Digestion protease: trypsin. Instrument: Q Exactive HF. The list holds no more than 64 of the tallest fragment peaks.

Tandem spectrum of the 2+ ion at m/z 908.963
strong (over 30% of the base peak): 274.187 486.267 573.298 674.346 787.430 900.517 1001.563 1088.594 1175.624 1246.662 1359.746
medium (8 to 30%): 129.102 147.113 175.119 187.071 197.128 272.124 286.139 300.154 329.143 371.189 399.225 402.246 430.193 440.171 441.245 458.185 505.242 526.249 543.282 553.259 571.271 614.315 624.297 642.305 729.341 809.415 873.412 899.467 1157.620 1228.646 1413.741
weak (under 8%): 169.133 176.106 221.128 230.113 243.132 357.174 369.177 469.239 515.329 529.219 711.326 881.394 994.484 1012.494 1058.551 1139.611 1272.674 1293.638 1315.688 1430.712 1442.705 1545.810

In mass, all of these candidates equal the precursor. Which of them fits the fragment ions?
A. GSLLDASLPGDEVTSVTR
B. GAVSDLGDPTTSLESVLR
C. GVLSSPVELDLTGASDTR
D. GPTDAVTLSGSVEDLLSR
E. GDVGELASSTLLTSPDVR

E - GDVGELASSTLLTSPDVR. How many b and y ions match? 2 for A, 3 for B, 1 for C, 4 for D and 19 for E.

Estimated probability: 0.90
Peaks accounted for: 1175.62 y11, 274.19 y2, 1246.66 y12, 674.35 y6, 787.43 y7, 573.30 y5, 1088.59 y10, 1359.75 y13, 1001.56 y9, 486.27 y4, 900.52 y8, 458.19 b5, 175.12 y1, 571.27 b6, 286.14 VGE internal, 642.31 b7, 300.15 GEL internal, 187.07 GE internal, 272.12 b3, 624.30 b7-H2O, 430.19 a5, 553.26 b6-H2O, 1228.65 y12-H2O, 729.34 b8, 399.23 VGEL internal, 329.14 b4, 614.32 a7, 1157.62 y11-H2O, 1545.81 y15, 243.13 EL internal, 1012.49 b11-H2O, 711.33 b8-H2O, 469.24 y4-NH3